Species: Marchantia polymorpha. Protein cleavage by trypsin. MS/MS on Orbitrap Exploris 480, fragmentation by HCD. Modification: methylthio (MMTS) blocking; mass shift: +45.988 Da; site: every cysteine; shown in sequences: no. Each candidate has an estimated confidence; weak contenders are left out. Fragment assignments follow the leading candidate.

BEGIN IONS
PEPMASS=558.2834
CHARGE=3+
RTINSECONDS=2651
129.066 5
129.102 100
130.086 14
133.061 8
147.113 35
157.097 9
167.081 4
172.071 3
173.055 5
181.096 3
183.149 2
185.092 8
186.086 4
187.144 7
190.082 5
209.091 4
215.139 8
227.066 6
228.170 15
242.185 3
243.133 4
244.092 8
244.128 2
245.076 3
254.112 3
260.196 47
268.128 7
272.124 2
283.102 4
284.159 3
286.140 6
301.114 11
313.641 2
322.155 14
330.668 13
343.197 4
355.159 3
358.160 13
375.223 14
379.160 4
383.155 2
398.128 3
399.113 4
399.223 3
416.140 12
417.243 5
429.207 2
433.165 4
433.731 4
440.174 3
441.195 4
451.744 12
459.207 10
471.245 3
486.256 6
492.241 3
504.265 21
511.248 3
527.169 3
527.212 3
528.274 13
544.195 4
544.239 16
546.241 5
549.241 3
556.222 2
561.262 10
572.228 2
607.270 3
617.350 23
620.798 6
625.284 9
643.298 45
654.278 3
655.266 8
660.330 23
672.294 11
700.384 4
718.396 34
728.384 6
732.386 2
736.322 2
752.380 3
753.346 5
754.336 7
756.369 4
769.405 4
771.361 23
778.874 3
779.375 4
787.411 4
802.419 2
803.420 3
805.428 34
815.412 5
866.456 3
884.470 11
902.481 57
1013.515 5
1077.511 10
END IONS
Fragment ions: y1-H2O = 129.102 | y1-NH3 = 130.086 | y1 = 147.113 | int(PS-CO) = 157.097 | int(PS-H2O) = 167.081 | int(DG) = 173.055 | int(PS) = 185.092 | int(GQ) = 186.086 | int(TL-CO) = 187.144 | int(TL) = 215.139 | int(ED-H2O) = 227.066 | b2 = 228.170 | y2-H2O = 242.185 | int(LE) = 243.133 | int(QD) = 244.092 | int(KD) = 244.128 | int(ED) = 245.076 | y2 = 260.196 | int(PST-H2O) = 268.128 | int(PST) = 286.140 | int(DGQ) = 301.114 | b6-NH3^2+ = 313.641 | b6^2+ = 322.155 | b3 = 343.197 | int(LED) = 358.160 | y3 = 375.223 | int(PSTL) = 399.223 | int(DGQD) = 416.140 | int(KDGQ) = 429.207 | y8^2+ = 451.744 | int(TLED) = 459.207 | int(LEDI) = 471.245 | y4-H2O = 486.256 | y4 = 504.265 | b5-NH3 = 511.248 | b5 = 528.274 | y5 = 617.350 | b6 = 643.298 | y6-H2O = 700.384 | y6 = 718.396 | b7-H2O = 753.346 | b7-NH3 = 754.336 | b7 = 771.361 | y14-NH3^2+ = 778.874 | y14-NH3^2+ 13C = 779.375 | y7-H2O = 787.411 | y7 = 805.428 | y8-H2O = 884.470 | y8 = 902.481 | y9-NH3 = 1013.515
Proposed sequence: VKDGQDQPSTLEDIK [firm, 99%]
Modified residues: none
Chemical formula: C70H117N19O28
Monoisotopic mass: 1671.8315 Da
Bonds covered: 12 of 14
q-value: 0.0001
Precursor neutral mass: 1671.828 Da
Order not fixed by the main ion series: V1-K2, G4-Q5